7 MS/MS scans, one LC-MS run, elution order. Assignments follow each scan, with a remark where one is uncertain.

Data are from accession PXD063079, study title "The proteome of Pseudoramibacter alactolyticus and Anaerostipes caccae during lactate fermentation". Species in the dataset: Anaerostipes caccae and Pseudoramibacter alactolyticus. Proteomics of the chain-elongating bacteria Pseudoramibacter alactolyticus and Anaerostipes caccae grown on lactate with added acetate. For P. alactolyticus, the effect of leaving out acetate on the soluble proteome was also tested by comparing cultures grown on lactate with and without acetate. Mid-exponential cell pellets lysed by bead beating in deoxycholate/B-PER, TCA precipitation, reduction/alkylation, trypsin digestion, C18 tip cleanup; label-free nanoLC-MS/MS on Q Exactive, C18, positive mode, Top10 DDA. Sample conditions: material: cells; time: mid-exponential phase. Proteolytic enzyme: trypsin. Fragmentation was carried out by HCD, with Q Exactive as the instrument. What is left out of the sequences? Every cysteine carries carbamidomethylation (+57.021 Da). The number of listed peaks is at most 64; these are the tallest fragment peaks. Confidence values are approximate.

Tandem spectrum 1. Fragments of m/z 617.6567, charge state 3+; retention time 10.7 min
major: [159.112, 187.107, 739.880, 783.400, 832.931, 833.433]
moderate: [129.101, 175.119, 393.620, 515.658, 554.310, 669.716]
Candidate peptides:
- SVVSGNTVSHSNKHNKR, 0.90
Ions assigned:
mz,ion
159.11,a_2
175.12,y_1
187.11,b_2
554.31,y_4
739.88,y_13^2
783.40,y_14^2
832.93,y_15^2
833.43,y_15^2 M+1

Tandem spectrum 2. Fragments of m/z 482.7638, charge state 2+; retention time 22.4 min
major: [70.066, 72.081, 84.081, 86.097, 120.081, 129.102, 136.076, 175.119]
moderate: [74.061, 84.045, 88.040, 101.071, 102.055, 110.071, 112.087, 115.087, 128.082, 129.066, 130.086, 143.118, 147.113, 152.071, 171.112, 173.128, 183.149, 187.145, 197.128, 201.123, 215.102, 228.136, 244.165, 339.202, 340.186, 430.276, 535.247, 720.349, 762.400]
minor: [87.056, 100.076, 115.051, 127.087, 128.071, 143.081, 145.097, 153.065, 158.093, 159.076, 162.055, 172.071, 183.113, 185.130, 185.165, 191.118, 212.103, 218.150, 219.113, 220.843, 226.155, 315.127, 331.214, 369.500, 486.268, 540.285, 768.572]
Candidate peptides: no reliable match

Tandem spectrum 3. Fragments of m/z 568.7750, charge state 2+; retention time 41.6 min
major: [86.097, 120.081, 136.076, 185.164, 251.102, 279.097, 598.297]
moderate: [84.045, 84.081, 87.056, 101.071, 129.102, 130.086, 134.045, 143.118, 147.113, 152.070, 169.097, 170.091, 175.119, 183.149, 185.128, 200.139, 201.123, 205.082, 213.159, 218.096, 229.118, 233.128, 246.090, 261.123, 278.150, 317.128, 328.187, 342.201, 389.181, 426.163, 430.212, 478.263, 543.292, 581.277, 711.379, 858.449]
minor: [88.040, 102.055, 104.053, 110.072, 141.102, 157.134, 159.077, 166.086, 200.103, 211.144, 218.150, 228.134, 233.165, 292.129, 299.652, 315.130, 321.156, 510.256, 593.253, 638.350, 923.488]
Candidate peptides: unidentified

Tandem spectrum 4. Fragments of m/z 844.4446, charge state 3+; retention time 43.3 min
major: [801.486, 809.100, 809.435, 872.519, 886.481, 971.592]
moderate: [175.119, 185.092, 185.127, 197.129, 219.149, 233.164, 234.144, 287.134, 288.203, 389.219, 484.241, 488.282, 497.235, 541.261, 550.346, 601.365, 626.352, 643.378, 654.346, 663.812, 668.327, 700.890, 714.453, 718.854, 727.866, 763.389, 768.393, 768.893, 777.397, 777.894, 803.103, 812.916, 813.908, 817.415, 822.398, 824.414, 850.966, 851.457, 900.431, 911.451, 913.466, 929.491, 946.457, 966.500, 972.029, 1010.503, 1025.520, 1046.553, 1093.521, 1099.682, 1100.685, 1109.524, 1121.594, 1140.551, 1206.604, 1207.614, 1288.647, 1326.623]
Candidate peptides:
- (ac)-IADTM(ox)GLAGKDDGEKVASLIAELR, 0.60
- IADTM(ox)GLAGK(ac)DDGEKVASLIAELR, 0.30
Positional isomers that this scan does not fully resolve.
Ions assigned (top candidate):
mz,ion
175.12,y_1
185.13,int(LA)
288.20,y_2
488.28,y_4
550.35,y_10^2
601.37,y_5
643.38,y_12^2
700.89,y_13^2
714.45,y_6
801.49,y_7
824.41,b_9-64
850.97,y_16^2
872.52,y_8
886.48,y_17^2
900.43,b_18-18^2
971.59,y_9
1099.68,y_10
1100.69,y_10 M+1

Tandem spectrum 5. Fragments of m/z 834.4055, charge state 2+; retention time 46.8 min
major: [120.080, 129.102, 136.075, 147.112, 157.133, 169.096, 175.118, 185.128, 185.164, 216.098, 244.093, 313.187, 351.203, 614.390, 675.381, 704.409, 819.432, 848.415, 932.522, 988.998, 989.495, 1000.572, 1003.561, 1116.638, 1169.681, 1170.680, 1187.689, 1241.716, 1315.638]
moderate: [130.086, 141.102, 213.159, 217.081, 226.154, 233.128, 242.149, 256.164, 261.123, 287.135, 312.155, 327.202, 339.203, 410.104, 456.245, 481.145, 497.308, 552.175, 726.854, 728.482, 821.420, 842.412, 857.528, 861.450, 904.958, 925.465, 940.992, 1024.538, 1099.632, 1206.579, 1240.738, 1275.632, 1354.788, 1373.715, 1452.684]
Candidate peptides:
- M(ox)M(ox)DAAIAIDGPVYIR, 0.90
Ions assigned:
mz,ion
136.08,Y immonium
175.12,y_1
256.16,int(AAI)
327.20,int(AAIA)
410.10,b_3
481.15,b_4
552.18,b_5
704.41,y_6
819.43,y_7
932.52,y_8
1003.56,y_9
1099.63,y_10-17
1116.64,y_10
1169.68,y_11-18
1187.69,y_11
1373.72,y_13

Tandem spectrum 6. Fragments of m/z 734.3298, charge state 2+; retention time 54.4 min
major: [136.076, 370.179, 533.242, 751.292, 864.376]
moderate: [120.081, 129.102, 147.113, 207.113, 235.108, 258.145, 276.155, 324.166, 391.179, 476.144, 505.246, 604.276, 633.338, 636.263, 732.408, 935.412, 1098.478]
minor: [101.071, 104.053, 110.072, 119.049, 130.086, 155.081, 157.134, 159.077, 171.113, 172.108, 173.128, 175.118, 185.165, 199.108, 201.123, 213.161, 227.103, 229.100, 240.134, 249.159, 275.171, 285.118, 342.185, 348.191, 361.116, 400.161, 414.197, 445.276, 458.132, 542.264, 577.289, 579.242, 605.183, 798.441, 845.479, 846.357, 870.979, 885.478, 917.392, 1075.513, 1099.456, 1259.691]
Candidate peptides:
- GQSLM(ox)ADLEACEK, 0.45
- anything else, 0.55
Ions assigned:
mz,ion
101.07,Q immonium
104.05,M immonium
129.10,y_1-18
130.09,y_1-17
147.11,y_1
258.15,y_2-18
276.16,y_2
361.12,int(EAC)
505.25,a_5
533.24,b_5
604.28,b_6
636.26,y_5
846.36,y_7-18
864.38,y_7
935.41,y_8

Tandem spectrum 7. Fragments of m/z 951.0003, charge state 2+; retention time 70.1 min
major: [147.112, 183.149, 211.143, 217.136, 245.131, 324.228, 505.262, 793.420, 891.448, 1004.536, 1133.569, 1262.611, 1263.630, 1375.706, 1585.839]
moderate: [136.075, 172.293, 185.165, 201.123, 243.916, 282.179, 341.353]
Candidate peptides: unknown